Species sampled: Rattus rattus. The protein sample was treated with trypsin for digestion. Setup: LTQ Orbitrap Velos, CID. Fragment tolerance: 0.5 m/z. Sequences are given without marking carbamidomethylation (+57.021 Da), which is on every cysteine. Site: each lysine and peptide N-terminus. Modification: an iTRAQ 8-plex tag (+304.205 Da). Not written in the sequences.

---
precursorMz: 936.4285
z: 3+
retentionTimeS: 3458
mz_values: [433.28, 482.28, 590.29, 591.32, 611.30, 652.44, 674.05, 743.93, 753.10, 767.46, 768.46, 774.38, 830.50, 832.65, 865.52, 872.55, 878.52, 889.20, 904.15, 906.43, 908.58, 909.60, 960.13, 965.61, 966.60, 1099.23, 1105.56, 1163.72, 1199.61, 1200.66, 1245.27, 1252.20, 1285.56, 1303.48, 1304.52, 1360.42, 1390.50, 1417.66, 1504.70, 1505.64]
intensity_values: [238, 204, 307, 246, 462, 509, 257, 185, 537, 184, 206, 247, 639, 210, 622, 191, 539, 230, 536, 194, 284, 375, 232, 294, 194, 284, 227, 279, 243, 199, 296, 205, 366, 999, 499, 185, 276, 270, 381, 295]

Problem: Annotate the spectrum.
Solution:
- y4, 482.28
- y5, 611.30
- y6, 774.38
- y9, 1105.56
- y11, 1303.48
- y11++, 652.44
- y12, 1390.50
- b1, 433.28
- b9, 1199.61
- b10++, 674.05
- b11, 1417.66
- b12, 1504.70
- b12++, 753.10
- b15++, 909.60
- b16++, 960.13
- b18++, 1099.23
- b19++, 1163.72
- b20++, 1245.27
- b12-H2O++, 743.93
- b6 or y15++, 878.52
- b7 or y17++, 965.61
- b9 M+1, 1200.66
- y11 M+1, 1304.52
- b12 M+1, 1505.64

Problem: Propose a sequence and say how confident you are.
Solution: QTGSSLSSFM[Oxidation]ASPTDTDYEYGSR
Posterior probability: 99%

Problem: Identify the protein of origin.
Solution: Transmembrane protein 198 (Tmem198, A6JW38, Rattus norvegicus), residues 325 to 347.

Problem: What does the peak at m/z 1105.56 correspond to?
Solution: The ion at m/z 1105.56 is y9, corresponding to the last 9 residues (DTDYEYGSR), charge 1+.